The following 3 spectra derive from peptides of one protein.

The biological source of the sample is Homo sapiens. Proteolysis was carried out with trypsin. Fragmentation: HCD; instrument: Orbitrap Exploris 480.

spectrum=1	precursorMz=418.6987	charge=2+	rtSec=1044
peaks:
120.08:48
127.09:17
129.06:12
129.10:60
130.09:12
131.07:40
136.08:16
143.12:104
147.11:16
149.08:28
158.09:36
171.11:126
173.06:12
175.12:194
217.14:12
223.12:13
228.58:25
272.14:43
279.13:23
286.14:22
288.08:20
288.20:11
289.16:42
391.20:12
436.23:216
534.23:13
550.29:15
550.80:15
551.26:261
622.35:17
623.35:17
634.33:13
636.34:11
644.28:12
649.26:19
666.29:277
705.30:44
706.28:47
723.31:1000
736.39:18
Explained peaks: 175.12 (y1), 289.16 (y2), 436.23 (y3), 551.26 (y4), 666.29 (y5), 723.31 (y6), 171.11 (b2), 286.14 (b3), 158.09 (y1-NH3), 272.14 (y2-NH3), 534.23 (y4-NH3), 649.26 (y5-NH3), 705.30 (y6-H2O), 706.28 (y6-NH3), 143.12 (a2), 173.06 (int. GD), 288.08 (int. GDD), 120.08 (immonium F)
Best hit: LGDDFNR
Assignment confidence: 99%
Not ruled out: n/a

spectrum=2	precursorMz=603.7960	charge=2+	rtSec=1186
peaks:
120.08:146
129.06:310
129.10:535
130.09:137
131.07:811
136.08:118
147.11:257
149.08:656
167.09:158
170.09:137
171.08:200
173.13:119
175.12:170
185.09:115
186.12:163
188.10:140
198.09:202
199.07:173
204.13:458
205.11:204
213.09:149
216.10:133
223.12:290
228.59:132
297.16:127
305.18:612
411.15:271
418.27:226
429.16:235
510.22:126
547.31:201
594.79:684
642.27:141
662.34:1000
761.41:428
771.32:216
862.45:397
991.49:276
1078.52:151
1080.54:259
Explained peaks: 147.11 (y1), 204.13 (y2), 305.18 (y3), 418.27 (y4), 547.31 (y5), 662.34 (y6), 761.41 (y7), 862.45 (y8), 991.49 (y9), 1078.52 (y10), 216.10 (b2), 129.10 (y1-H2O), 130.09 (y1-NH3), 186.12 (y2-H2O), 198.09 (b2-H2O), 199.07 (b2-NH3), 429.16 (b4-NH3), 642.27 (b6-H2O), 771.32 (b7-H2O), 188.10 (a2), 594.79 (parent-H2O++)
Best hit: QSETVDELTGK
Assignment confidence: 99%
Not ruled out: n/a

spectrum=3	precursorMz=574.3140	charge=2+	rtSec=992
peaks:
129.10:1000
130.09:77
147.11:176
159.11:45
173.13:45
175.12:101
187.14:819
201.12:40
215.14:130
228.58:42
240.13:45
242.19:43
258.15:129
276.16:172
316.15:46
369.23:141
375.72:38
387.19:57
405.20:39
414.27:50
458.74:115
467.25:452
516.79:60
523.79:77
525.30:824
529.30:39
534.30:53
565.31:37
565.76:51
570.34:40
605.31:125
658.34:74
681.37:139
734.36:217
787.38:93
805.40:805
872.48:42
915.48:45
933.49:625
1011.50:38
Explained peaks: 147.11 (y1), 276.16 (y2), 405.20 (y3), 605.31 (y5), 734.36 (y6), 805.40 (y7), 933.49 (y8), 467.25 (y8++), 523.79 (y9++), 215.14 (b2), 414.27 (b4), 872.48 (b8), 129.10 (y1-H2O), 130.09 (y1-NH3), 258.15 (y2-H2O), 387.19 (y3-H2O), 787.38 (y7-H2O), 915.48 (y8-H2O), 458.74 (y8-NH3++), 187.14 (a2), 565.31 (parent-H2O++), 173.13 (int. SL-CO), 201.12 (int. SL), 242.19 (int. LK)
Best hit: TLKAESLEEK
Assignment confidence: 99%
Not ruled out: n/a

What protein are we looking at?
Centrosomal protein of 128 kDa (CEP128, Q6ZU80).

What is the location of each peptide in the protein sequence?
LGDDFNR (178-184), QSETVDELTGK (507-517), TLKAESLEEK (735-744).

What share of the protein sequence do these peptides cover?
28/1094 residues (3%).